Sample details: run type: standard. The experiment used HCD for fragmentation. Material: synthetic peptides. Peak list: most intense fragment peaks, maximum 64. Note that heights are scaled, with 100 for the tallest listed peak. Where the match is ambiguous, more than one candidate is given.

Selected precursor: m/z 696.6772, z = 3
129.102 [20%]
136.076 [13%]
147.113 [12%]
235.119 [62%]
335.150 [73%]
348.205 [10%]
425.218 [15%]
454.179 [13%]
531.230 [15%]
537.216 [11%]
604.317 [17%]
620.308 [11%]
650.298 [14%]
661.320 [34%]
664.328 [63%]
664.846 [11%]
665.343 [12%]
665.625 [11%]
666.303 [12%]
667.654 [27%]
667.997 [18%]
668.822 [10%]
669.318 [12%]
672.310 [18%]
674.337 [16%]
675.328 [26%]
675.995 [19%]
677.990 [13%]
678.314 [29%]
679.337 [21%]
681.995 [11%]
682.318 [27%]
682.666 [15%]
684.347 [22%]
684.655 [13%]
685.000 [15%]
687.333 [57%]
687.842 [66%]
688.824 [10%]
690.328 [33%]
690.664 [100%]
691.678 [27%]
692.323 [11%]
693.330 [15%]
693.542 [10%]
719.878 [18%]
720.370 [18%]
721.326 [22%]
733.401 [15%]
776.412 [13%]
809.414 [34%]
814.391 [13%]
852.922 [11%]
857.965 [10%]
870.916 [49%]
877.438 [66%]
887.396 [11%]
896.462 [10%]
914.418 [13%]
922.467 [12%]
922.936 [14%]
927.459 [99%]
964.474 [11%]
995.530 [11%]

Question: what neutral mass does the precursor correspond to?
Subtract 1.00728 from the m/z and multiply the result by 3: 2087.010 Da.

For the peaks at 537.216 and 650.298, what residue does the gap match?
Between the peaks lies a gap of 113.082, matching leucine or isoleucine (L/I), for which the residue mass is 113.084.

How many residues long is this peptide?
18 amino acid residues.

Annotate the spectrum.
690.664 = prec-H2O+++ | 927.459 = y16++ | 335.150 = y2 | 877.438 = b16++ | 664.328 = y17+++ | 235.119 = b2 | 870.916 = y15++ | 678.314 = y11++ | 721.326 = y6 | 684.347 = b12++ | 719.878 = b13++ | 425.218 = y7++ | 733.401 = b7 | 650.298 = y5 | 776.412 = b14++ | 136.076 = imm Y | 669.318 = y11-H2O++ | 537.216 = y4 | 995.530 = b9 | 620.308 = b6 | 348.205 = b3 | 896.462 = b8

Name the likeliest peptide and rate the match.
PHINSALYVEDKAISDC[Carbamidomethyl]R [99%]